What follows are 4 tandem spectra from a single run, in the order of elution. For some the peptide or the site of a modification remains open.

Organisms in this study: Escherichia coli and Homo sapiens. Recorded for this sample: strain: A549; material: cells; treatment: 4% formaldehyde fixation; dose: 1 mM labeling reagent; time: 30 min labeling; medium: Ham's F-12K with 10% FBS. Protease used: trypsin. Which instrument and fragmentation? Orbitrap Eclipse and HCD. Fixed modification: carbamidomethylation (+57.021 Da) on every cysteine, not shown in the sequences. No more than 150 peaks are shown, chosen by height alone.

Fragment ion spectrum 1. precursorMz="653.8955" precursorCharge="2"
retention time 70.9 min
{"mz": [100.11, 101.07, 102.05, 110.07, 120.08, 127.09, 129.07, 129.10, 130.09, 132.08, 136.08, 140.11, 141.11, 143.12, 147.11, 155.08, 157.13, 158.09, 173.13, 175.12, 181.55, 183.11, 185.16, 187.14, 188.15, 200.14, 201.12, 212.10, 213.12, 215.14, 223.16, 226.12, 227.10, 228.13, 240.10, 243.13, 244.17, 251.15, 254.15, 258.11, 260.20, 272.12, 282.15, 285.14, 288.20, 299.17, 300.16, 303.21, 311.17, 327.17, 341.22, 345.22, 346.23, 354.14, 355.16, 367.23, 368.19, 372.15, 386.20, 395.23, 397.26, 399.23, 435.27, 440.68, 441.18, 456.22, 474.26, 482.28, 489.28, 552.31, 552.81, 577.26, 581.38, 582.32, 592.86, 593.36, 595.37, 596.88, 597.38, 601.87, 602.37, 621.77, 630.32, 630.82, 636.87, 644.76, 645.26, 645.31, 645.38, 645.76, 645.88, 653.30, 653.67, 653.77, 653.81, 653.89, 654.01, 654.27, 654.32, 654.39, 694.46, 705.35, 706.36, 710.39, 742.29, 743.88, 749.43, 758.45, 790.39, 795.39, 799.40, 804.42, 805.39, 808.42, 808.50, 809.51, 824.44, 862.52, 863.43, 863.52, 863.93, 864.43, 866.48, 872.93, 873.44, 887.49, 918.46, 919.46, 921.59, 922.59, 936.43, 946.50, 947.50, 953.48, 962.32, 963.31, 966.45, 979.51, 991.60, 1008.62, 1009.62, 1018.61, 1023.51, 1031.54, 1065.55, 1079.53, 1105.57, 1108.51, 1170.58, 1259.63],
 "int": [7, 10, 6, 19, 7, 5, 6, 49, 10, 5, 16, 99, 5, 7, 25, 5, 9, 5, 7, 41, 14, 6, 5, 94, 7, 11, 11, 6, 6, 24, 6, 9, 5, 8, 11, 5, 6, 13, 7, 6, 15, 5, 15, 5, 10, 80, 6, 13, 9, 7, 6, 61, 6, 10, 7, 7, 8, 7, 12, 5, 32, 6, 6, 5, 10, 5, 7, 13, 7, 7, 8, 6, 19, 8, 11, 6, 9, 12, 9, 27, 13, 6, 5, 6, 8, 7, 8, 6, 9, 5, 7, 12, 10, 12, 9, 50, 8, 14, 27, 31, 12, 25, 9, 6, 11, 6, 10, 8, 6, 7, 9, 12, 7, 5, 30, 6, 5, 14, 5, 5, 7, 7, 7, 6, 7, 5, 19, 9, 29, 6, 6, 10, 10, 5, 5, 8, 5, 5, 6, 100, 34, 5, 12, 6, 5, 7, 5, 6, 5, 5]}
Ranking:
- NK(+56.03)SLNLK(+56.03)HIK [90%]
Elemental formula: C59H103N17O16
Theoretical neutral mass: 1305.7769 Da
Intensity explained: 32%
Cleavages seen: 9 of 9
Observed mass: 1305.776 Da
Matched peaks: 147.11: y1, 260.20: y2, 397.26: y3, 581.38: y4, 694.46: y5, 808.50: y6, 921.59: y7, 1008.62: y8, 596.88: y9++, 299.17: b2, 386.20: b3, 129.10: y1-H2O, 130.09: y1-NH3, 991.60: y8-NH3, 282.15: b2-NH3, 368.19: b3-H2O, 645.38: parent-NH3++, 653.89: parent++, 341.22: int LNL, 435.27: int LK(+56.03)H, 110.07: imm(H), 597.38: y9++ M+1, 645.88: parent-NH3++ M+1, 809.51: y6 M+1, 922.59: y7 M+1, 1009.62: y8 M+1

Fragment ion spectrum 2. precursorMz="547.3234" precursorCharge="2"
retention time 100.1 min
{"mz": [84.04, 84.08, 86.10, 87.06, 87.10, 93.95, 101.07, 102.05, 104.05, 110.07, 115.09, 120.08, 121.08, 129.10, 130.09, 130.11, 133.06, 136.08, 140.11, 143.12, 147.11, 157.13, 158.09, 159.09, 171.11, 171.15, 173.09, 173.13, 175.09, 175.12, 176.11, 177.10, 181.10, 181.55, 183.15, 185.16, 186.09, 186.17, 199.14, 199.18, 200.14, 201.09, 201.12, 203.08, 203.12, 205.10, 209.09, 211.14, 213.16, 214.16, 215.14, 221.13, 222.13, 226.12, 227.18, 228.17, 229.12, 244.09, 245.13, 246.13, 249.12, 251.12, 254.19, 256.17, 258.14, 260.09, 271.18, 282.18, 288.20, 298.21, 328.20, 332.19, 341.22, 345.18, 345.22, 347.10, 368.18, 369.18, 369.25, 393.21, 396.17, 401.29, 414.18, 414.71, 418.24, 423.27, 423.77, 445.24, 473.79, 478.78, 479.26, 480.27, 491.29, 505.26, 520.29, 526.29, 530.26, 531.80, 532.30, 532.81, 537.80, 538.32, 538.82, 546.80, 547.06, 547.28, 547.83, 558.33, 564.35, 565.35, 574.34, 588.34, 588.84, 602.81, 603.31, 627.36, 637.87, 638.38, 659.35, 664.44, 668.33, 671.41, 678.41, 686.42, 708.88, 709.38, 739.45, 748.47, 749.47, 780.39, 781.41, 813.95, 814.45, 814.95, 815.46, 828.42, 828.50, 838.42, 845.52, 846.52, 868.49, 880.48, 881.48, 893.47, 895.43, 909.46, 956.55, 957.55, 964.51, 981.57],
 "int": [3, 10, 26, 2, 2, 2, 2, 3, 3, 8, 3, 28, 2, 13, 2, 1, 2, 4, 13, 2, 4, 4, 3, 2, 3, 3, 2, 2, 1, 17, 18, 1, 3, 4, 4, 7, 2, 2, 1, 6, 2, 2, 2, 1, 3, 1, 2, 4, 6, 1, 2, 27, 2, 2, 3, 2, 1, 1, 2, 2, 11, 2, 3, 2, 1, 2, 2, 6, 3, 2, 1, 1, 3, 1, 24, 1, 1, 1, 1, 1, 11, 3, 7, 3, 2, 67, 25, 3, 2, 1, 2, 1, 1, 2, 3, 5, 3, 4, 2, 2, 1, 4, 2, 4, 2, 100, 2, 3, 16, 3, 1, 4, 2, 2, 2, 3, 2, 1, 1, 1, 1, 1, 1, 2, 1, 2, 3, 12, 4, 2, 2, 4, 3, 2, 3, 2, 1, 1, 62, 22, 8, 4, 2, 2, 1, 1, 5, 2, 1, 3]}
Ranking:
- FTPK(+56.03)YILR [90%]
Elemental formula: C54H84N12O12
Theoretical neutral mass: 1092.6332 Da
Intensity explained: 45%
Cleavages seen: 7 of 7
Observed mass: 1092.632 Da
Matched peaks: 175.12: y1, 288.20: y2, 401.29: y3, 564.35: y4, 748.47: y5, 845.52: y6, 423.27: y6++, 473.79: y7++, 249.12: b2, 158.09: y1-NH3, 271.18: y2-NH3, 828.50: y6-NH3, 221.13: a2, 538.32: parent-H2O++, 199.18: int IL-CO, 227.18: int IL, 254.19: int PK(+56.03)-CO, 282.18: int PK(+56.03), 445.24: int PK(+56.03)Y, 558.33: int PK(+56.03)YI, 671.41: int PK(+56.03)YIL, 86.10: imm(L/I), 120.08: imm(F), 136.08: imm(Y), 87.10: imm(L/I) M+1, 121.08: imm(F) M+1, 222.13: a2 M+1, 423.77: y6++ M+1, 538.82: parent-H2O++ M+1, 565.35: y4 M+1, 749.47: y5 M+1, 846.52: y6 M+1

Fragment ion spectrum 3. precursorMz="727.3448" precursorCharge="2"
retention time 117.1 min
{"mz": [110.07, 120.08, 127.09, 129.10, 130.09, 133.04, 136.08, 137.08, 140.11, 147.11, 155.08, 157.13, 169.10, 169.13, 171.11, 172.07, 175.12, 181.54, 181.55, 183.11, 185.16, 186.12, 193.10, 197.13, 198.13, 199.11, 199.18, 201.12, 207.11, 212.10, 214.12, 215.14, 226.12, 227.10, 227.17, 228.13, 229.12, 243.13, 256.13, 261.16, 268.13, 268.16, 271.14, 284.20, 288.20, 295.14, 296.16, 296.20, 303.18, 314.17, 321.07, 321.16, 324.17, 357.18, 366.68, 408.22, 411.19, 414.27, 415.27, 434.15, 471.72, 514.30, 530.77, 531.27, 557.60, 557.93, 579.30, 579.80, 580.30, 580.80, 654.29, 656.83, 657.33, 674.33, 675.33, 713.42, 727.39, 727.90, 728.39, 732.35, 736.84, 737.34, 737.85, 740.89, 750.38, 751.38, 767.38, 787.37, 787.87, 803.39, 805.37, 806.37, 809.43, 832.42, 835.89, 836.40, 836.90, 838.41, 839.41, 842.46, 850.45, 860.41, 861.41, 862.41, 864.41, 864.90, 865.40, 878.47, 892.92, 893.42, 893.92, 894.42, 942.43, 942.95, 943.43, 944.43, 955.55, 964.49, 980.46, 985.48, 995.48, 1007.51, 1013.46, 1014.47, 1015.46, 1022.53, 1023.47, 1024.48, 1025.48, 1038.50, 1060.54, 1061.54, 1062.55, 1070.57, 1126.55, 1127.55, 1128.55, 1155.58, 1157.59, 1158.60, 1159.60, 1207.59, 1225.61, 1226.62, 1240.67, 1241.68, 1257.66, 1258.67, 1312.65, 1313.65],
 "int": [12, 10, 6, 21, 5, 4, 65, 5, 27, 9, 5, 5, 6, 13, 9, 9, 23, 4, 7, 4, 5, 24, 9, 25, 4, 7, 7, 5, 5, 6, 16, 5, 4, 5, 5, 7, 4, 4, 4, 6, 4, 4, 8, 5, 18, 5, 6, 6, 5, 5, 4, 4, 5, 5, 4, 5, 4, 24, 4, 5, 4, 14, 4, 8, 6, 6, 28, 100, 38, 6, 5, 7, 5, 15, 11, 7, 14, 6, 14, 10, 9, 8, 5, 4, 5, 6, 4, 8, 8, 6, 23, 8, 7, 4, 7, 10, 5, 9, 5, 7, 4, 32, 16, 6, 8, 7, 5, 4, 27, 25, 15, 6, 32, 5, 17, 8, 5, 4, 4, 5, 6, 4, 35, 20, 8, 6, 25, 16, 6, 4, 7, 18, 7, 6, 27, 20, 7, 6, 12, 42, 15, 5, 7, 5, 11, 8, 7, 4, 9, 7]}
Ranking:
- GNMEK(+56.03)AIDMFNK [40%]
- another sequence or form [60%]
Observed mass: 1452.675 Da
Matched peaks: 147.11: y1, 261.16: y2, 408.22: y3, 654.29: y5, 767.38: y6, 838.41: y7, 1022.53: y8, 172.07: b2, 129.10: y1-H2O, 130.09: y1-NH3, 120.08: imm(F), 839.41: y7 M+1

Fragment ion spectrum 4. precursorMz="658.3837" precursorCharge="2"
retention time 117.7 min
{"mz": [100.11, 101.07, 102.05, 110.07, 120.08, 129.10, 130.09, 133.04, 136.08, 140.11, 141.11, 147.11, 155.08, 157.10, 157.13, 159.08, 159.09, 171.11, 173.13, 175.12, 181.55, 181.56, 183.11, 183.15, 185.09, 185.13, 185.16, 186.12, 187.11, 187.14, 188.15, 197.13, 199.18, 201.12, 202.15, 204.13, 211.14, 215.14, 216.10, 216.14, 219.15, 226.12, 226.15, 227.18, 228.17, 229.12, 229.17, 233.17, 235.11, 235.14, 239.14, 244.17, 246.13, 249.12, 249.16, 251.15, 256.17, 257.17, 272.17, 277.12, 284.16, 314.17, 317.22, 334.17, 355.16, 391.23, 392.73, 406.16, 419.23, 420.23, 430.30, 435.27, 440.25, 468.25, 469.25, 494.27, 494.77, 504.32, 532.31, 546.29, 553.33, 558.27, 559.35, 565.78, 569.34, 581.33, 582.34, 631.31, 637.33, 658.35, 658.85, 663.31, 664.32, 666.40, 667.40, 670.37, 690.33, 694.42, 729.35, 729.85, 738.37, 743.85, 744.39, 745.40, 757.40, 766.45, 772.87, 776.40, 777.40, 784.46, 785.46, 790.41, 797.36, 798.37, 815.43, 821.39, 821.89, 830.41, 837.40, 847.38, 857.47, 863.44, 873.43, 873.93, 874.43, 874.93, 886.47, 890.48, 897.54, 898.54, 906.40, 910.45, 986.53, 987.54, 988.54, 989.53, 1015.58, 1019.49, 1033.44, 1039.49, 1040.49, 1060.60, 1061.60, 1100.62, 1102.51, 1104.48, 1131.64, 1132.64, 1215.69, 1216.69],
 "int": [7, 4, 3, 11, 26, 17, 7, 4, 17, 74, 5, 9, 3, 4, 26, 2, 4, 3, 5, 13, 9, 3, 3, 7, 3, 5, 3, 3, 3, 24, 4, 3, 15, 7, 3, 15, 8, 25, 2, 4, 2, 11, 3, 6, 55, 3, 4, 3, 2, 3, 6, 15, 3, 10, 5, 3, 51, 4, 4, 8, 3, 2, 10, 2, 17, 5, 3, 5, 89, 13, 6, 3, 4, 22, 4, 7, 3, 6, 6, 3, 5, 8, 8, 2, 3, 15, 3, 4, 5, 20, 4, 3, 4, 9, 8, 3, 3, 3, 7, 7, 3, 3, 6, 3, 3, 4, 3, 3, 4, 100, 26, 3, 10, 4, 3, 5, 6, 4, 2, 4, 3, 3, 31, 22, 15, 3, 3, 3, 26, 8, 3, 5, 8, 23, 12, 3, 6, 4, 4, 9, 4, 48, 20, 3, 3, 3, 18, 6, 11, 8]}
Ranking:
- K(+56.03)AYLPQELLGK [90%]
Elemental formula: C62H102N14O17
Theoretical neutral mass: 1314.7547 Da
Intensity explained: 51%
Cleavages seen: 9 of 10
Observed mass: 1314.753 Da
Matched peaks: 147.11: y1, 204.13: y2, 317.22: y3, 430.30: y4, 559.35: y5, 784.46: y7, 392.73: y7++, 897.54: y8, 1060.60: y9, 1131.64: y10, 256.17: b2, 419.23: b3, 532.31: b4, 886.47: b7, 129.10: y1-H2O, 130.09: y1-NH3, 186.12: y2-H2O, 187.11: y2-NH3, 670.37: y6-NH3, 766.45: y7-H2O, 239.14: b2-NH3, 157.13: a1, 228.17: a2, 391.23: a3, 504.32: a4, 171.11: int LG, 183.15: int LP-CO, 199.18: int LL-CO, 211.14: int LP, 226.12: int PQ, 227.18: int LL, 235.11: int AY, 355.16: int PQE, 468.25: int LPQE, 581.33: int PQELL, 101.07: imm(Q), 102.05: imm(E), 136.08: imm(Y), 229.17: a2 M+1, 257.17: b2 M+1, 420.23: b3 M+1, 469.25: int LPQE M+1, 582.34: int PQELL M+1, 785.46: y7 M+1, 898.54: y8 M+1, 1061.60: y9 M+1, 1132.64: y10 M+1